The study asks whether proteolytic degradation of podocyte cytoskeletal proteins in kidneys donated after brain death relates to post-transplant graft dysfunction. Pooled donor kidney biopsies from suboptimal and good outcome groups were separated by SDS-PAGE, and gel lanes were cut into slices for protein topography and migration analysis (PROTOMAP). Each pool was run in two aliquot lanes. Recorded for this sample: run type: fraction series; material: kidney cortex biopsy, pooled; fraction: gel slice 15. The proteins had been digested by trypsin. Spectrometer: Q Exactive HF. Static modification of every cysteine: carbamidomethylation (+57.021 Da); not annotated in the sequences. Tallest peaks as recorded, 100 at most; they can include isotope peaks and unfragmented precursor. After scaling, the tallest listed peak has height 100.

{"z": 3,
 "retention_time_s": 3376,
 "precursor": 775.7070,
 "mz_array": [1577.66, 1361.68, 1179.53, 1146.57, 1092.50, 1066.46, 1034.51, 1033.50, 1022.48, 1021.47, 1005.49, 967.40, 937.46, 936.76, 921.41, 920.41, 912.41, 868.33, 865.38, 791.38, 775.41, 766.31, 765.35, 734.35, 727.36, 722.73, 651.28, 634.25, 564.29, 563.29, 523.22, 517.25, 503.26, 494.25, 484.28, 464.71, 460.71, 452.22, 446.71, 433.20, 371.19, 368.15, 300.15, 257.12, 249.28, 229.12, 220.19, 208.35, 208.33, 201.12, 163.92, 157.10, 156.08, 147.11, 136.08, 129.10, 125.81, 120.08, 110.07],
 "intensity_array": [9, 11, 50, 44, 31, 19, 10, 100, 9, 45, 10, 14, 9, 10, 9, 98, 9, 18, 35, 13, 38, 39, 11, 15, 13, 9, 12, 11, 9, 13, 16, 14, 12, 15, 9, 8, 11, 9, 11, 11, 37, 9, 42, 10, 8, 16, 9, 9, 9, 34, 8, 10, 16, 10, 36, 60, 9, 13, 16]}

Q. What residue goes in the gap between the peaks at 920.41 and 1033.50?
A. Observed difference: 113.09. Matching residue: leucine or isoleucine (L/I). Residue mass: 113.08.

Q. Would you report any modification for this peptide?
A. No modifications to list.

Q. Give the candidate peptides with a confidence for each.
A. YDDRAIGELLSAGVVDQHETH (prob. 99%)

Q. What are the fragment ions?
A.
156.08 → y1
257.12 → y2
523.22 → y4
651.28 → y5
766.31 → y6
865.38 → y7
433.20 → y7++
1021.47 → y9
1092.50 → y10
1179.53 → y11
734.35 → b6
791.38 → b7
920.41 → b8
460.71 → b8++
1033.50 → b9
517.25 → b9++
1146.57 → b10
1361.68 → b13
368.15 → y3-H2O
634.25 → y5-NH3
129.10 → internal GV-CO
157.10 → internal GV
201.12 → internal LS
300.15 → internal IGE
371.19 → internal AIGE
110.07 → immonium H
136.08 → immonium Y
921.41 → b8 13C
1022.48 → y9 13C
1034.51 → b9 13C

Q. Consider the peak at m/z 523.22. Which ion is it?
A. Identity of m/z 523.22: y4 - the last 4 residues (HETH), charge 1+.

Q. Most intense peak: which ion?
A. m/z 1033.50 is assigned as b9, that is, the first 9 residues (YDDRAIGEL), charge 1+.

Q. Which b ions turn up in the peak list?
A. b6, b7, b8, b9, b10 and b13.